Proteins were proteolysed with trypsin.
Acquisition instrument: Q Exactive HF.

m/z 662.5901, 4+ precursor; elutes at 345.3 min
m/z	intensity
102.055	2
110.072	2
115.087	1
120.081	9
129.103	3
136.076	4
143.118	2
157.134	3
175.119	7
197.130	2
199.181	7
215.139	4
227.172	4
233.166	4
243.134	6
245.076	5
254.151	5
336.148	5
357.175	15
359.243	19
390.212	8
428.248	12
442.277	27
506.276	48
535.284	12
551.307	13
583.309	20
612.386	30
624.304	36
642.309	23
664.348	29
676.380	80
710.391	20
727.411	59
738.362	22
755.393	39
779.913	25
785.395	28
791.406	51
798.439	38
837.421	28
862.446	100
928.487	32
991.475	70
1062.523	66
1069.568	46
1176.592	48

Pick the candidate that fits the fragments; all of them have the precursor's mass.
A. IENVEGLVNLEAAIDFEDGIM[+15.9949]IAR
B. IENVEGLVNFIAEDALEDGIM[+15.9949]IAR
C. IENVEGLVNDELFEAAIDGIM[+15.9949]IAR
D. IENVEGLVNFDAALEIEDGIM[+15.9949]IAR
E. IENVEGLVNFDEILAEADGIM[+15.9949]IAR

Select E (IENVEGLVNFDEILAEADGIM[+15.9949]IAR). b and y ions matched in the spectrum: 9 for A, 9 for B, 9 for C, 9 for D and 12 for E.

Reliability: 99%
Fragment assignments: Imm-E (102.055); Imm-F (120.081); y(1) (175.119); a(2) (215.139); b(2) (243.134); internal DE (245.076); b(3) (357.175); y(3) (359.243); y(4)-CH4SO (442.277); y(4) (506.276); y(6)-CH4SO (612.386); b(6)-H2O (624.304); b(6) (642.309); y(6) (676.380); y(7)-CH4SO (727.411); b(7)-NH3 (738.362); b(7) (755.393); y(7) (791.406); y(8) (862.446); y(9) (991.475); y(10) (1062.523)